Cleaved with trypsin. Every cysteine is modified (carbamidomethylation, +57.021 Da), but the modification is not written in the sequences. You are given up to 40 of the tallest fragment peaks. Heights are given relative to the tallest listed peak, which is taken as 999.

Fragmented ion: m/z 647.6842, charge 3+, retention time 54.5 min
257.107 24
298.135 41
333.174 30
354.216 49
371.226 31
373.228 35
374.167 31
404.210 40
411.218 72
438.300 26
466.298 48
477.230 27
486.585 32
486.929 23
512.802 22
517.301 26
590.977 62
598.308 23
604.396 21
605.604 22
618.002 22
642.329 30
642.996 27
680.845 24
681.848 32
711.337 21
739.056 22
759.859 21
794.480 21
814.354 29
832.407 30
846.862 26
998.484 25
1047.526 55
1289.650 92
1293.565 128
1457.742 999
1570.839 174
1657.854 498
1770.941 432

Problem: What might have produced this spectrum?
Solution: AVISIPAEISKEDAIAEGK
Probability correct: 0.99

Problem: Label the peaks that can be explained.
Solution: [(333.174, "y3"), (371.226, "b4"), (404.210, "y4"), (466.298, "b5-H2O"), (517.301, "y5"), (680.845, "y13++"), (832.407, "y8"), (1047.526, "y10"), (1289.650, "y12"), (1457.742, "y14"), (1570.839, "y15"), (1657.854, "y16"), (1770.941, "y17")]

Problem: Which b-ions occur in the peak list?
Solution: b4.

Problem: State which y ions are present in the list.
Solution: y3, y4, y5, y8, y10, y12, y13, y14, y15, y16 and y17.

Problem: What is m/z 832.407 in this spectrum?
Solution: It is y8 at m/z 832.407: the last 8 residues (EDAIAEGK), charge 1+.

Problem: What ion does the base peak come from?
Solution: m/z 1457.742 is y14: the last 14 residues (PAEISKEDAIAEGK), charge 1+.